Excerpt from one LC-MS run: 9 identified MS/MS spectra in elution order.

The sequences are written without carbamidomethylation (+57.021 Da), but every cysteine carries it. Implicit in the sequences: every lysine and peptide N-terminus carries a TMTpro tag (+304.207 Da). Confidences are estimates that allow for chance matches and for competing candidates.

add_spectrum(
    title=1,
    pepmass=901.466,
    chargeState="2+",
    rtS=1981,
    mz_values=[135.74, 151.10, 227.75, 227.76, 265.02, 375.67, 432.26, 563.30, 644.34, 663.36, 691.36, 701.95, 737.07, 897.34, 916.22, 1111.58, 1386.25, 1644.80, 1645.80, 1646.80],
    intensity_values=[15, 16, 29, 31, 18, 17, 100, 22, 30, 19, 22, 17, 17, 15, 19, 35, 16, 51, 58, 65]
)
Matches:
- EEQPLQEPDSGLR	90%
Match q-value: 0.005 | Precursor neutral mass: 1800.917 Da
Identified fragments:
432.26 y(4)
563.30 b(2)
644.34 y(6)
663.36 a(3)
691.36 b(3)
1111.58 y(10)

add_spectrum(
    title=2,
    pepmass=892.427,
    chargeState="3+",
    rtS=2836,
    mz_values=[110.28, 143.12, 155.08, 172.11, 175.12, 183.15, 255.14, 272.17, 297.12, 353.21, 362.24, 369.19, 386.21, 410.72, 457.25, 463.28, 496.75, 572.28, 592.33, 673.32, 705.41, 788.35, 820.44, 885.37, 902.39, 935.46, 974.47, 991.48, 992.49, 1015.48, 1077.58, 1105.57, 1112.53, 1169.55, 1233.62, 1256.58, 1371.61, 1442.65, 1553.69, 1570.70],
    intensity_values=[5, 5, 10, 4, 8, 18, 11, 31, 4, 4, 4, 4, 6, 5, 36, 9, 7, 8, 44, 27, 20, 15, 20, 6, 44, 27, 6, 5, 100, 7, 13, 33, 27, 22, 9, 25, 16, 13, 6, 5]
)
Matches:
- GTELDDGIQADSGPINDTDANPR	99%
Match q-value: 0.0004 | Precursor neutral mass: 2674.259 Da
Identified fragments:
155.08 internal GP
175.12 y(1)
255.14 y(2)-NH3
272.17 y(2)
362.24 b(1)
369.19 y(3)-NH3
386.21 y(3)
457.25 y(4)
463.28 b(2)
572.28 y(5)
592.33 b(3)
673.32 y(6)
705.41 b(4)
788.35 y(7)
820.44 b(5)
885.37 y(8)-NH3
902.39 y(8)
935.46 b(6)
974.47 b(7)-H2O
992.49 b(7)
1015.48 y(9)
1077.58 a(8)
1105.57 b(8)
1112.53 y(10)
1169.55 y(11)
1233.62 b(9)
1256.58 y(12)
1371.61 y(13)
1442.65 y(14)
1553.69 y(15)-NH3
1570.70 y(15)

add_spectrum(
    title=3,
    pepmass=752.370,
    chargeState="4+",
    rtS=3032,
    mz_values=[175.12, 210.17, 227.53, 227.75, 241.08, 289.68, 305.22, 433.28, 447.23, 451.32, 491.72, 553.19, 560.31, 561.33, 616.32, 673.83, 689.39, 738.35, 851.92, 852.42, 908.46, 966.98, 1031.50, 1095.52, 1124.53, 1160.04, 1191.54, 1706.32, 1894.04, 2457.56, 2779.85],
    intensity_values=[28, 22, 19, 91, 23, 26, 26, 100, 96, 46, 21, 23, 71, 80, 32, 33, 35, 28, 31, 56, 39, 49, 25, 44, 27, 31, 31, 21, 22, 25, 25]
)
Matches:
- QQQEEEDLNLEDRGEETVLGGGTR	90%
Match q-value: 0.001 | Precursor neutral mass: 3005.451 Da
Identified fragments:
175.12 y(1)
433.28 b(1)
447.23 y(5)
560.31 y(6)
561.33 b(2)
616.32 y(12)(2+)
673.83 y(13)(2+)
689.39 b(3)
738.35 y(14)(2+)
851.92 y(16)(2+)
852.42 y(16)(2+)+i
908.46 y(17)(2+)
1191.54 b(7)

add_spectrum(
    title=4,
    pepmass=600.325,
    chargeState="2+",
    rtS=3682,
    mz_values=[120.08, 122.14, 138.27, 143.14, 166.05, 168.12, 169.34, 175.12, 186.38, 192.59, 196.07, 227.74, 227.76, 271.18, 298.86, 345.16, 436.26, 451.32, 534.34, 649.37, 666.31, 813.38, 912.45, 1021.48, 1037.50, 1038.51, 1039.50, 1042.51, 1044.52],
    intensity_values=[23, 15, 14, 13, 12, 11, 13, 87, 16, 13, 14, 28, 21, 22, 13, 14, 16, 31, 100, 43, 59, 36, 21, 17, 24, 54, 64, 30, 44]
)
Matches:
- MDDFVLR	99%
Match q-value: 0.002 | Precursor neutral mass: 1198.635 Da
Identified fragments:
120.08 imm F
175.12 y(1)
271.18 y(2)-NH3
436.26 b(1)
534.34 y(4)
649.37 y(5)
666.31 b(3)
813.38 b(4)
912.45 b(5)

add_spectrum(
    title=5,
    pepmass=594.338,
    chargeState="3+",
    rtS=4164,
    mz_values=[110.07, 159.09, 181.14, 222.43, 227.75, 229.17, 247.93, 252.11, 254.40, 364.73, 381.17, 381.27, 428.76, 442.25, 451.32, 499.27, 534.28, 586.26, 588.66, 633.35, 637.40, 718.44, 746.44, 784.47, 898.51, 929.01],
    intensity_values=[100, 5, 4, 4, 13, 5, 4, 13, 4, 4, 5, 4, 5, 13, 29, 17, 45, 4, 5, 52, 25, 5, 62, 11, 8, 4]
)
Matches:
- NDVLHNFWK	99%
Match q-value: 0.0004 | Precursor neutral mass: 1779.992 Da
Identified fragments:
110.07 imm H
159.09 imm W
252.11 internal HN
442.25 b(5)(2+)
451.32 y(1)
499.27 b(6)(2+)
534.28 b(2)
588.66 p-NH3(3+)
633.35 b(3)
637.40 y(2)
718.44 a(4)
746.44 b(4)
784.47 y(3)
898.51 y(4)

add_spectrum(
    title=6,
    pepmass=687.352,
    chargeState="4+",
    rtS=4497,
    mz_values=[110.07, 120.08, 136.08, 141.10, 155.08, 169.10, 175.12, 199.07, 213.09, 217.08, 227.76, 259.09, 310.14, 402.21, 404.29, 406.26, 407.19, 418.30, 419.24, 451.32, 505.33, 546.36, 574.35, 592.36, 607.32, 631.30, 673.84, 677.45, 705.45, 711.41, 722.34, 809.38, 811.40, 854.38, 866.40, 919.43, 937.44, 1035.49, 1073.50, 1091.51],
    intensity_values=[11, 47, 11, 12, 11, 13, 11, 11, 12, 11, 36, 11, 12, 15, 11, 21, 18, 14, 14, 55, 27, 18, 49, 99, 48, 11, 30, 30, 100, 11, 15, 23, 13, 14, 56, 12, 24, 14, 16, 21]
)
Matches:
- TVSLPPPDLGTGTDGPAGSDTSPFR	99%
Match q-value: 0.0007 | Precursor neutral mass: 2745.379 Da
Identified fragments:
120.08 imm F
141.10 internal PA-CO
155.08 internal GP
169.10 internal PA
175.12 y(1)
199.07 internal TD-H2O
213.09 internal PD
217.08 internal TD
310.14 internal PPD
402.21 y(3)-NH3
406.26 b(1)
407.19 internal PPPD
419.24 y(3)
505.33 b(2)
574.35 b(3)-H2O
592.36 b(3)
607.32 y(5)
677.45 a(4)
705.45 b(4)
722.34 y(6)
809.38 y(7)
866.40 y(8)
919.43 y(9)-H2O
937.44 y(9)
1073.50 y(11)-H2O
1091.51 y(11)

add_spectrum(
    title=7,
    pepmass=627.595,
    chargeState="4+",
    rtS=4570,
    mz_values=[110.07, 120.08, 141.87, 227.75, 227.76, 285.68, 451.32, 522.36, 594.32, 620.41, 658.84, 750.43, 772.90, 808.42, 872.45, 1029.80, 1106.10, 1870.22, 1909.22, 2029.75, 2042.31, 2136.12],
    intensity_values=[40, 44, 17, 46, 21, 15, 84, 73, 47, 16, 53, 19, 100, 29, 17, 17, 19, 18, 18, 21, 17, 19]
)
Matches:
- IQFVEHEELDAQELAK	90%
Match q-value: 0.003 | Precursor neutral mass: 2506.351 Da
Identified fragments:
110.07 imm H
120.08 imm F
451.32 y(1)
522.36 y(2)
594.32 b(7)(2+)
658.84 b(8)(2+)
772.90 b(10)(2+)
808.42 b(11)(2+)
872.45 b(12)(2+)

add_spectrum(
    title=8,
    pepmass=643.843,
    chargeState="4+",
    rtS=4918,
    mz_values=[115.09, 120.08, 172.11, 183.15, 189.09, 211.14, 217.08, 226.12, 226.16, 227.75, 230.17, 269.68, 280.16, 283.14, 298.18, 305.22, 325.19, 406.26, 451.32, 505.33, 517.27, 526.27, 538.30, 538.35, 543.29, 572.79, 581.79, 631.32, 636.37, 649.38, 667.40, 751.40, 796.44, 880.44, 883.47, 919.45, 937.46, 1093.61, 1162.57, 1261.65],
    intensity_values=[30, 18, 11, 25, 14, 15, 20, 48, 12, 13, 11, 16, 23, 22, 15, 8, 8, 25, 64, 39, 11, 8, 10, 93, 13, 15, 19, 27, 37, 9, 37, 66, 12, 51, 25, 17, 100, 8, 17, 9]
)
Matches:
- TVMDEGPQVFAPLSEESK	99%
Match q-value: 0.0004 | Precursor neutral mass: 2571.343 Da
Identified fragments:
120.08 imm F
183.15 internal PL-CO
189.09 internal SE-CO
211.14 internal PL
217.08 internal SE
226.12 internal PQ
226.16 y(1)(2+)
269.68 y(2)(2+)
280.16 internal PLS-H2O
283.14 internal GPQ
298.18 internal PLS
305.22 whole tag
325.19 internal PQV
406.26 b(1)
451.32 y(1)
505.33 b(2)
538.30 y(7)-H2O(2+)
538.35 y(2)
543.29 internal PQVFA
636.37 b(3)
649.38 y(3)-H2O
667.40 y(3)
751.40 b(4)
796.44 y(4)
880.44 b(5)
883.47 y(5)
919.45 b(6)-H2O
937.46 b(6)
1093.61 y(7)
1162.57 b(8)
1261.65 b(9)

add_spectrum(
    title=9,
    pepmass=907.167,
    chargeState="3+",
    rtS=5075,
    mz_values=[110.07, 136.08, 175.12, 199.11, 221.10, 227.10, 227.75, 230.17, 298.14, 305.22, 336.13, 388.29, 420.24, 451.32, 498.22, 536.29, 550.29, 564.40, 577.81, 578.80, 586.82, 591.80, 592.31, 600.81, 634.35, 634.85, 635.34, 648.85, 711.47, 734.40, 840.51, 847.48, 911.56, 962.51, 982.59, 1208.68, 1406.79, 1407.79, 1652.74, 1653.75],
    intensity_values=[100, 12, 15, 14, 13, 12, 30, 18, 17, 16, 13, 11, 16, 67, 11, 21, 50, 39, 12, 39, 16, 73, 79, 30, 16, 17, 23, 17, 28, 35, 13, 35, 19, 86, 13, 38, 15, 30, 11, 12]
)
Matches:
- DNTVIDHTLPTPEAAEFLK	99%
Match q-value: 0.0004 | Precursor neutral mass: 2718.479 Da
Identified fragments:
110.07 imm H
199.11 internal PT
227.10 internal PE
298.14 internal PEA
305.22 whole tag
420.24 b(1)
451.32 y(1)
498.22 internal PEAAE
550.29 b(7)(2+)
564.40 y(2)
591.80 b(8)-H2O(2+)
592.31 b(8)-H2O(2+)+i
600.81 b(8)(2+)
635.34 b(3)
711.47 y(3)
734.40 b(4)
840.51 y(4)
847.48 b(5)
911.56 y(5)
962.51 b(6)
982.59 y(6)
1208.68 y(8)
1406.79 y(10)

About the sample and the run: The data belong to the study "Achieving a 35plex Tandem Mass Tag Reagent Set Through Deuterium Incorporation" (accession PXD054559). The sample was obtained from Homo sapiens. The sample: material: cells. Protein digestion was performed with trypsin. The spectra were recorded with HCD fragmentation.